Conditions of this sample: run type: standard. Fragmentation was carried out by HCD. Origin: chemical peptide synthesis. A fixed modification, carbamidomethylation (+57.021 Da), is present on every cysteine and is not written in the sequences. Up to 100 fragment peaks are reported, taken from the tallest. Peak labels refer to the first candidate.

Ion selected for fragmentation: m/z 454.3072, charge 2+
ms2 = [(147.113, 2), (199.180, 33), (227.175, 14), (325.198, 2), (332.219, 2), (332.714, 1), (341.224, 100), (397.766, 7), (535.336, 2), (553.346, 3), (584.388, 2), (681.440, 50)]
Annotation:
147.113 y1 +K
584.388 y5
681.440 y6 +P
341.224 y6(2+)
397.766 y7(2+) +L
227.175 b2 +IL
332.714 y6-NH3(2+)
199.180 a2
325.198 internal PAR
535.336 internal PARPI
Leading candidate: ILPARPIK (prob. 99%)
Modifications: none | Formula: C43H78N12O9 | Theoretical neutral mass: 906.6015 Da | Matched intensity: 98% | Residues the ladder does not order: A4-I7